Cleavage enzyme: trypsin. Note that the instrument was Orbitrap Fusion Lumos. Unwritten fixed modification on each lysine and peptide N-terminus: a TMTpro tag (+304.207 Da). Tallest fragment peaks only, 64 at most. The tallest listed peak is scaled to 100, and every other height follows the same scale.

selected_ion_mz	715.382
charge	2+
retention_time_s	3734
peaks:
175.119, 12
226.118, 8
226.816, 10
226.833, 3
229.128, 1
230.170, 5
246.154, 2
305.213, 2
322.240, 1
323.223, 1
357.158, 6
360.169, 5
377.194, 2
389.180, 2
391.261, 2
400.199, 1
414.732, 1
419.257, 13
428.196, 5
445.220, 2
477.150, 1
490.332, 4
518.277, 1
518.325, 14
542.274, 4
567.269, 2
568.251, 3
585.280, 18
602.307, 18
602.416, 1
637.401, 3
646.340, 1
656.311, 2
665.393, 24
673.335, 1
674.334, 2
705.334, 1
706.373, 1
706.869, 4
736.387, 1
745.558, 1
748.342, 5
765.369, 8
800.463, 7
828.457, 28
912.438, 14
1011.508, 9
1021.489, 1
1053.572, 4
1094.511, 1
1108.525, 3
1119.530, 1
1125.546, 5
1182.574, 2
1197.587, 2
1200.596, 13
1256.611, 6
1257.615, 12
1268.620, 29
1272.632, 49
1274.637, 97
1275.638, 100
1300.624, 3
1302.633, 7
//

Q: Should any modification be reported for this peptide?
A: No, there is none to report.

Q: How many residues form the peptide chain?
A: 9 residues long.

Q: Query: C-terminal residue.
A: The residue is arginine (R).

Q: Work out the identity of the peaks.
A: y1 175.119; y2-NH3 229.128; y2 246.154; cleaved tag 305.213; int PQM 357.158; y3-NH3 360.169; y3 377.194; int YPQ 389.180; a1 391.261; b1 419.257; int PQMA 428.196; a2 490.332; b2 518.325; y5-NH3 585.280; y5 602.307; a3 637.401; b3 665.393; prec-H2O++ 706.373; prec-NH3++ 706.869; y6-NH3 748.342; y6 765.369; a4 800.463; b4 828.457; y7 912.438; y8 1011.508; b6 1053.572

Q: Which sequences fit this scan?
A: NVFYPQMAR - confident, 99%

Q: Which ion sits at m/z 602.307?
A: m/z 602.307 is assigned as y5, that is, the last 5 residues (PQMAR), charge 1+.